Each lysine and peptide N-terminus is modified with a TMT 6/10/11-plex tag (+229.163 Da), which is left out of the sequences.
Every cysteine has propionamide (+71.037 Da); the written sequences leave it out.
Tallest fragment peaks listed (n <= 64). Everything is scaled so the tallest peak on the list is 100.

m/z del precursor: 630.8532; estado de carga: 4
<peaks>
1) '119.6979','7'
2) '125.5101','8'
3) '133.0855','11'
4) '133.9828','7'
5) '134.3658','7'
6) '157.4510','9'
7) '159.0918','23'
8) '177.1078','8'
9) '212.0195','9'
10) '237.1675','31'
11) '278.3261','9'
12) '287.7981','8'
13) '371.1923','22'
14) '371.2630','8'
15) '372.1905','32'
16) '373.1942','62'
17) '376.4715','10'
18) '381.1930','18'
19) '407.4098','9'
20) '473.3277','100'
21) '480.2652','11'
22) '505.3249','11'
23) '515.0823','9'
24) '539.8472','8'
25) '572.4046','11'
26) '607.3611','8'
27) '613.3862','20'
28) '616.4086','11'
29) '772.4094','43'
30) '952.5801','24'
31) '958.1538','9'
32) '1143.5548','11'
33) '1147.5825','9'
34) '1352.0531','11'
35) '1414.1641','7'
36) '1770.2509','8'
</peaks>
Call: NEPTTPSWLAEIPPWVPK
Probability: 0.60
Close rivals: none close
Identified fragments: 159.0918 [Imm-W], 237.1675 [y2²⁺], 381.1930 [internal-PPW], 473.3277 [y2], 772.4094 [b5], 952.5801 [y6]

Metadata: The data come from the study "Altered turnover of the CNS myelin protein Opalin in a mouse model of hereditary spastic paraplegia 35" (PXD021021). This one is from Mus musculus. Conditions of this sample: material: brain myelin; mixed conditions: wild type and FA2H knockout at 6, 13 and 17 months. Enzyme used for proteolysis: trypsin. Acquired on LTQ Orbitrap Velos. Fragment m/z values are singly charged equivalents where a charge could be assigned, and as recorded otherwise.